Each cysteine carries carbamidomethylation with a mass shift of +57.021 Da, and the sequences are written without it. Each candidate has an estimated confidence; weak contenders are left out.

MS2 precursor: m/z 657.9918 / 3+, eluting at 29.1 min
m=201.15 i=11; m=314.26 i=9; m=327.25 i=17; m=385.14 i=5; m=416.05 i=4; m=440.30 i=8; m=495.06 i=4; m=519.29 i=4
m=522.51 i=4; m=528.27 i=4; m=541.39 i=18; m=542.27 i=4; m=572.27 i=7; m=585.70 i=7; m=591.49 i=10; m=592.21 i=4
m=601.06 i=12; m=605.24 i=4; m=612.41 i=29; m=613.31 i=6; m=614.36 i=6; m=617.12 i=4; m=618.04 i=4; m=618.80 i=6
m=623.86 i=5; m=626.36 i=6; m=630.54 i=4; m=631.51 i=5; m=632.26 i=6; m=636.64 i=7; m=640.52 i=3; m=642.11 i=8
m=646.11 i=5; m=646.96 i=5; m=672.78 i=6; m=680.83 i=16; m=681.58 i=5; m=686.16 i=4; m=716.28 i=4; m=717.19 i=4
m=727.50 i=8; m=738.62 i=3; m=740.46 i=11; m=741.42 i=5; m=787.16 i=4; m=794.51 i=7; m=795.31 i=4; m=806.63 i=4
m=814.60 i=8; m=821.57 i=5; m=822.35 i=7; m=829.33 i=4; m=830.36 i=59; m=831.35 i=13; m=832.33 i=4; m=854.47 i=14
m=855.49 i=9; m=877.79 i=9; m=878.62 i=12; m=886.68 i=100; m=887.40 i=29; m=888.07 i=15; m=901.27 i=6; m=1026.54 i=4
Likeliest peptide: AELAK[Label:13C(6)]YM[Oxidation]CENQATISSK[Label:13C(6)] (0.99)
Modifications: a heavy SILAC label on K5, oxidation on M7 and a heavy SILAC label on K17 | Protein: Albumin (Alb, P07724) | Protein positions: 282-298 | Neutral mass: 1970.954 Da | Residues the ladder does not order: A1-E2, Y6-M7, C8-E9, S15-K17
Labelled peaks:
m/z 201.15: b2
m/z 314.26: b3
m/z 327.25: y3
m/z 440.30: y4
m/z 519.29: b5
m/z 541.39: y5
m/z 542.27: y5 13C
m/z 572.27: y10^2+
m/z 591.49: y15^3+
m/z 612.41: y6
m/z 613.31: y6 13C
m/z 680.83: b11^2+
m/z 727.50: y12^2+
m/z 740.46: y7
m/z 741.42: y7 13C
m/z 794.51: y13^2+
m/z 830.36: y14^2+
m/z 854.47: y8
m/z 855.49: y8 13C
m/z 886.68: y15^2+

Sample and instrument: The sample was prepared from Mus musculus. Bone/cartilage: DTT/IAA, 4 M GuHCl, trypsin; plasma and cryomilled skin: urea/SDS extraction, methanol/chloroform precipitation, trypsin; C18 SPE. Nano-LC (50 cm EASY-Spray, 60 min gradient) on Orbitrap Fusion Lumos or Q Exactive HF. Protein cleavage by trypsin. These are CID spectra. MS2 resolution: low (0.5 m/z tolerance).